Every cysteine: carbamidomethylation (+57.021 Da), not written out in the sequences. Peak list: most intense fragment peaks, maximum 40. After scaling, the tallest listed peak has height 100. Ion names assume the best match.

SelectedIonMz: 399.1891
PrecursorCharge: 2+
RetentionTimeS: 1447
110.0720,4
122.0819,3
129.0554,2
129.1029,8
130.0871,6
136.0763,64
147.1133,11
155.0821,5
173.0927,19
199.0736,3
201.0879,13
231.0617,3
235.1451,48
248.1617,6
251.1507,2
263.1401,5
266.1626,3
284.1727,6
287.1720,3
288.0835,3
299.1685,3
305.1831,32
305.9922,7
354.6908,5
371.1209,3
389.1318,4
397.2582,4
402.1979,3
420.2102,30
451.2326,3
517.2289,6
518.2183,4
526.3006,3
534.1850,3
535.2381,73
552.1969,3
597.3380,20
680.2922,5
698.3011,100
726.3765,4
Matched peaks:
- 147.1133: y_1 +K
- 248.1617: y_2 +T
- 305.1831: y_3 +G
- 420.2102: y_4 +D
- 535.2381: y_5 +D
- 698.3011: y_6 +Y
- 263.1401: b_2 +VY
- 129.1029: y_1-H2O
- 130.0871: y_1-NH3
- 287.1720: y_3-H2O
- 402.1979: y_4-H2O
- 517.2289: y_5-H2O
- 680.2922: y_6-H2O
- 235.1451: a_2
- 231.0617: internal-DD
- 288.0835: internal-DDG
- 389.1318: internal-DDGT
- 136.0763: immonium Y
First choice: VYDDGTK
Estimated confidence: 0.99
Mods: none | Elemental formula: C34H52N8O14 | Calculated mass: 796.3603 Da | Precursor error: +4.2 ppm | Observed mass: 796.364 Da | Order not shown by the fragments: none

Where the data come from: Sample origin: Homo sapiens. Precursor fragmentation: HCD.